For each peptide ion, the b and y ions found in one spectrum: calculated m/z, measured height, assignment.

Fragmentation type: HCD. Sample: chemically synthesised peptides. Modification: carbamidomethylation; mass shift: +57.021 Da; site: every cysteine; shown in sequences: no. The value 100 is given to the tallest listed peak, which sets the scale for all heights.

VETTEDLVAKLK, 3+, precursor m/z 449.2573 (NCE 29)
147.113	46	y1+
229.118	81	b2+
260.197	43	y2+
279.702	5	y5++
388.292	22	y3+
458.279	9	y8++
459.329	100	y4+
508.803	46	y9++
558.397	78	y5+
559.327	56	y10++
623.848	30	y11++
671.481	32	y6+
675.283	9	b6+
786.508	56	y7+
915.551	67	y8+
1016.599	27	y9+

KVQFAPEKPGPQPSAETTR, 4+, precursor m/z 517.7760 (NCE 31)
175.119	9	y1+
228.171	2	b2+
252.152	2	b4++
276.167	6	y2+
287.671	9	b5++
356.229	22	b3+
377.214	26	y3+
381.193	54	y7++
498.923	8	y14+++
503.298	73	b4+
506.257	35	y4+
541.803	20	b10++
570.786	10	y11++
574.335	56	b5+
577.294	56	y5+
590.330	6	b11++
634.833	4	y12++
647.334	2	y18+++
654.359	21	b12++
664.326	45	y6+
699.355	4	y13++
746.401	1	b14++
747.881	23	y14++
761.379	100	y7+
781.920	1	b15++
783.400	1	y15++
800.430	10	b7+
928.525	3	b8+
1043.512	1	y10+
1140.564	9	y11+

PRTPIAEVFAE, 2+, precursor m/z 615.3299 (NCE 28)
148.060	30	y1+
219.098	52	y2+
254.161	3	b2+
318.695	2	b6++
355.209	2	b3+
366.166	24	y3+
383.216	36	b7++
432.751	63	b8++
465.234	4	y4+
506.285	29	b9++
541.803	14	b10++
565.346	12	b5+
594.277	1	y5+
636.383	12	b6+
665.314	1	y6+
765.425	65	b7+
864.494	100	b8+
1011.562	49	b9+
1082.599	13	b10+